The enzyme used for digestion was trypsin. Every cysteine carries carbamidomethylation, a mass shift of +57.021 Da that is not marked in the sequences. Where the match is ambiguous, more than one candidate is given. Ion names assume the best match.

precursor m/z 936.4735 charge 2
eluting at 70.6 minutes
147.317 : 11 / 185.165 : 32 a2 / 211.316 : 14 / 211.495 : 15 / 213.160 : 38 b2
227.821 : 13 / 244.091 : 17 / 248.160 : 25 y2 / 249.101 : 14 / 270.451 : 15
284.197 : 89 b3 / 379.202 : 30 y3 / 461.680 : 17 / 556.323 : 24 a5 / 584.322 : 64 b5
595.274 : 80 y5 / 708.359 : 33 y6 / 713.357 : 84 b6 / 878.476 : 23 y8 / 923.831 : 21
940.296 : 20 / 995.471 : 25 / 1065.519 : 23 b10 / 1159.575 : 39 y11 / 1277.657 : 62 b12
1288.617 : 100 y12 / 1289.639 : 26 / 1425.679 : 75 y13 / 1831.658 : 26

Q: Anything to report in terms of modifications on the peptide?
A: No, nothing to report.

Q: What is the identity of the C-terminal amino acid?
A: K = lysine.

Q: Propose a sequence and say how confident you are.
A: IVAYHESGHAVISEMTK
Reliability: 99%

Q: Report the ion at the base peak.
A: m/z 1288.617: y12, the last 12 residues (ESGHAVISEMTK), charge 1+.

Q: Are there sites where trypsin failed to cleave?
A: None.

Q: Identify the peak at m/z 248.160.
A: m/z 248.160 = y2; the last 2 residues (TK), charge 1+.

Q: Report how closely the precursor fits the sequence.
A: Referenced to the computed m/z of 936.4696, the error is +4.1 ppm.